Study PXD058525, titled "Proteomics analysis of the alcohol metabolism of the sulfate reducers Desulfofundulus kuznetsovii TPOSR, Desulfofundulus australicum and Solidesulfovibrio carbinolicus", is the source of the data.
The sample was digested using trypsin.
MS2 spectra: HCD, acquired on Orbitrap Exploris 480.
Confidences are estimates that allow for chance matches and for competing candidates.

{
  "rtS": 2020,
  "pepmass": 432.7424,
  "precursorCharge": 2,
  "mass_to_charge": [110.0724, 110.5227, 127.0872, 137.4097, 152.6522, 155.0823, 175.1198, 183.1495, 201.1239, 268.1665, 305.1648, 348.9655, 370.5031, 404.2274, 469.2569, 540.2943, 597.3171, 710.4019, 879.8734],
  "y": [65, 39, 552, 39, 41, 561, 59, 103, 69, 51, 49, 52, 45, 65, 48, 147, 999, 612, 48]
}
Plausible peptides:
  GPLGAFFR (prob. 0.99)
Mods: none; Elemental formula: C42H61N11O9; Calculated mass: 863.4654 Da; Precursor error: +5.6 ppm; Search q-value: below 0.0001; From protein: Hydrophobe/amphiphile efflux-1 family RND transporter (C3Y92_18235, A0A4P6I4X7); Protein positions: 506-513; Residues whose order the peaks leave open: none
Peak labels: a2 127.0872 | b2 155.0823 | y1 175.1198 | b3 268.1665 | y2-NH3 305.1648 | y7²⁺ 404.2274 | y3 469.2569 | y4 540.2943 | y5 597.3171 | y6 710.4019